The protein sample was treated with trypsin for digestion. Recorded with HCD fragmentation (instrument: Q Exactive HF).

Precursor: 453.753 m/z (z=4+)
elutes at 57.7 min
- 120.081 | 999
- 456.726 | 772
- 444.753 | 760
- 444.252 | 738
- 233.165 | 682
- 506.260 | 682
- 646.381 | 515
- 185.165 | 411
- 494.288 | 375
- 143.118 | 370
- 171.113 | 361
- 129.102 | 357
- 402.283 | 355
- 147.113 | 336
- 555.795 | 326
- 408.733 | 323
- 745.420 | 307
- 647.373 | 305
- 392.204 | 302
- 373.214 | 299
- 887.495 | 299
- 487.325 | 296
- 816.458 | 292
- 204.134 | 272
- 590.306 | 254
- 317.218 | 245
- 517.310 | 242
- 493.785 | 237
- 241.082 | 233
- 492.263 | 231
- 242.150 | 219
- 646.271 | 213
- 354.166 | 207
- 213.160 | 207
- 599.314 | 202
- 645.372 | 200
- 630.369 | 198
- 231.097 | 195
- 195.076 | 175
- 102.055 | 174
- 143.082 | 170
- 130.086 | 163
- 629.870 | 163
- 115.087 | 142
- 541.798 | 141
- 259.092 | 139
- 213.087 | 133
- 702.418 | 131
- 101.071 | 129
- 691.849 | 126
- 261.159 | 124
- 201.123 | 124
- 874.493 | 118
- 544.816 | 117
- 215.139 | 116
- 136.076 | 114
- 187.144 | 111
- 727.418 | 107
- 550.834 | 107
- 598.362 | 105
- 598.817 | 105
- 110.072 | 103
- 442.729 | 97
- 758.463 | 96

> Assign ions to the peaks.
ion	m/z
immonium Q	101.071
immonium E	102.055
immonium H	110.072
immonium F	120.081
y1-H2O+	129.102
y1-NH3+	130.086
y1+	147.113
y2+	204.134
b4++	261.159
y3+	317.218
b6++	392.204
b7++	456.726
y5+	487.325
b8++	506.260
b9++	555.795
b10-H2O++	590.306
y6-NH3+	598.362
b10++	599.314
b12++	691.849
y7+	702.418

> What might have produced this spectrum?
  HRARFDEVVSQGLLGK (prob. 0.99)
Probable second peptide in the scan: EELVAAVEDVRK/3 at m/z 453.25, with b2+ 259.092, y3+ 402.283, y4+ 517.310, y6+ 745.420, y7+ 816.458, y8+ 887.495